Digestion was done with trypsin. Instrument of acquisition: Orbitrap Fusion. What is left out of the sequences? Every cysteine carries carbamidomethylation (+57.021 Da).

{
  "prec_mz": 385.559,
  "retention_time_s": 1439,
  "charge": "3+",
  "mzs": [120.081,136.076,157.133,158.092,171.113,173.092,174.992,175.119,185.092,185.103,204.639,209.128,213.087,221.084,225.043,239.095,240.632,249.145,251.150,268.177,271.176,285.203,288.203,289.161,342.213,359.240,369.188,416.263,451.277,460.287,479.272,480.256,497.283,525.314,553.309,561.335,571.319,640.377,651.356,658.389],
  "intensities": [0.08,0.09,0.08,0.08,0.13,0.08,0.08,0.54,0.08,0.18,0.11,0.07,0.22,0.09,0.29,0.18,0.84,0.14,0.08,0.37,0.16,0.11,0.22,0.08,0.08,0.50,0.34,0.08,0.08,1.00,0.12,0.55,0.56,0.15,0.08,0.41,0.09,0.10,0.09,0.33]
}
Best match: KRPDPTTAIR (secure)
Mods: none; Molecular formula: C49H87N17O15; Share of listed intensity explained: 77%; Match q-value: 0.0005; Measured neutral mass: 1153.655 Da
Fragment ions:
158.092 y1-17
173.092 int TA
175.119 y1
185.092 int PD-28
213.087 int PD
240.632 b4-17(2+)
249.145 b4(2+)
268.177 b2-17
271.176 y2-17
285.203 b2
288.203 y2
289.161 b5-17(2+)
342.213 y3-17
359.240 y3
369.188 int RPD
460.287 y4
479.272 b4-18
480.256 b4-17
497.283 b4
561.335 y5
640.377 y6-18
658.389 y6